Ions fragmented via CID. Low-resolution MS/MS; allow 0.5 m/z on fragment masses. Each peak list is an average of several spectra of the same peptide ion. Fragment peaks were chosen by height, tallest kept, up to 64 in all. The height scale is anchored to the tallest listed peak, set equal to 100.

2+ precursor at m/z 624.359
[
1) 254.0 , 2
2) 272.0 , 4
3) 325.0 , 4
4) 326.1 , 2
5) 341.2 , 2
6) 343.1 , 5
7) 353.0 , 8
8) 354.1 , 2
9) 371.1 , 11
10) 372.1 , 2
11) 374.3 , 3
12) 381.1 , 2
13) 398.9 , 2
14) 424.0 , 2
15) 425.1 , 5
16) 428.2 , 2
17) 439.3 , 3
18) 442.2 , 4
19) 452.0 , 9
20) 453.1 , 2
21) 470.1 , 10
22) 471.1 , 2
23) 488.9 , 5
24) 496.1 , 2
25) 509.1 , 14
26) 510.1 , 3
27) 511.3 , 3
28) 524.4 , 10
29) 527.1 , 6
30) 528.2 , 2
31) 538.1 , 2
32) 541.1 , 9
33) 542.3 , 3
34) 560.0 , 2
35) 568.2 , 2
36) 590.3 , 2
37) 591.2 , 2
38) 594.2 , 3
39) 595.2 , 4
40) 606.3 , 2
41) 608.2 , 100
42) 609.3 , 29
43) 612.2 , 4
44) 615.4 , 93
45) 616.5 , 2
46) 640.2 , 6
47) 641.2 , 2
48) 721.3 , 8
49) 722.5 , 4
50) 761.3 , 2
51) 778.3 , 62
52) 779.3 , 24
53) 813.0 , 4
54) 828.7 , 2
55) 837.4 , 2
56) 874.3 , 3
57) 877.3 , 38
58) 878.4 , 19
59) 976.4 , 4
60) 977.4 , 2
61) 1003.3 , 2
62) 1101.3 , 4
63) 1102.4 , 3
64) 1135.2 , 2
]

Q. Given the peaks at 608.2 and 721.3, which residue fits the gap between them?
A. For a gap of 113.1, the match is leucine or isoleucine (L/I), with residue mass 113.1.

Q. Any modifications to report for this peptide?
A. No, none to report.

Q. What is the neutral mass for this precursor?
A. M = (m/z − 1.00728) × 2 = 1246.703 Da.

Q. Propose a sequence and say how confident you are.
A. EAAVVGIPHNIK (confidence 0.99)

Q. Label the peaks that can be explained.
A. 608.2 y5, 615.4 precursor-H2O++, 778.3 y7, 877.3 y8, 609.3 y5 isotope, 779.3 y7 isotope, 878.4 y8 isotope, 509.1 b6-H2O, 371.1 b4, 524.4 y10++, 470.1 b5, 452.0 b5-H2O, 721.3 y6, 353.0 b4-H2O, 640.2 b7, 527.1 b6, 343.1 a4, 442.2 a5, 272.0 b3, 612.2 a7, 976.4 y9, 439.3 y8++, 511.3 y4, 874.3 b9, 510.1 b6-H2O isotope, 977.4 y9 isotope, 354.1 b4-H2O isotope, 641.2 b7 isotope, 528.2 b6 isotope, 372.1 b4 isotope, 471.1 b5 isotope, 254.0 b3-H2O

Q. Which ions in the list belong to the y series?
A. y4, y5, y6, y7, y8, y9 and y10.

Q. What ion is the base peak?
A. m/z 608.2 is labelled y5, which refers to the last 5 residues (PHNIK), charge 1+.

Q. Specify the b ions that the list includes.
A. b3, b4, b5, b6, b7 and b9.